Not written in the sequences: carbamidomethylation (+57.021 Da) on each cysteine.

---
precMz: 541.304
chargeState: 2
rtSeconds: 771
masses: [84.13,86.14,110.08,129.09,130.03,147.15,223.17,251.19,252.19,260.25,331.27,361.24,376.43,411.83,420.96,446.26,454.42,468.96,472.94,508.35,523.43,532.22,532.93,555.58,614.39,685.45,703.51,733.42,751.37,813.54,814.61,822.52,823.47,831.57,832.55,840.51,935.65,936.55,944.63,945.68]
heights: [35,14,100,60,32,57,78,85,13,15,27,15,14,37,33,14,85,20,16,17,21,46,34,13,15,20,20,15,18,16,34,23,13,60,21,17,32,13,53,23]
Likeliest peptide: HLQEKDALK - firm, 99%
Mods: none | Elemental formula: C47H80N14O15 | Calculated monoisotopic mass: 1080.5928 Da | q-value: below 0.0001 | From protein: Uncharacterized protein (TGME49_244470, S8GFE9) | Protein positions: 1495-1503 | Neutral mass: 1080.593 Da
Annotation: 147.15 -> y_1, 260.25 -> y_2, 331.27 -> y_3, 446.26 -> y_4, 703.51 -> y_6, 831.57 -> y_7, 944.63 -> y_8, 472.94 -> y_8^2, 251.19 -> b_2, 508.35 -> b_4, 751.37 -> b_6, 376.43 -> b_6^2, 822.52 -> b_7, 411.83 -> b_7^2, 935.65 -> b_8, 129.09 -> y_1-18, 685.45 -> y_6-18, 813.54 -> y_7-18, 361.24 -> b_3-18, 733.42 -> b_6-18, 223.17 -> a_2, 532.22 -> precursor-18^2, 86.14 -> imm L/I, 823.47 -> b_7 13C, 832.55 -> y_7 13C, 936.55 -> b_8 13C, 945.68 -> y_8 13C

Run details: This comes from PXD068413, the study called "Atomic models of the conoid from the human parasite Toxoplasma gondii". Origin (species): Toxoplasma gondii. Cryo-EM structures of the Toxoplasma gondii conoid complexes were determined and conoid proteins identified. Proteomics of isolated conoid preparations (gel-separated, pooled sections) supported protein identification; a single run is deposited. Digest: trypsin. Note that the instrument was Orbitrap Eclipse. Expect fragment mass errors of up to 0.5 m/z.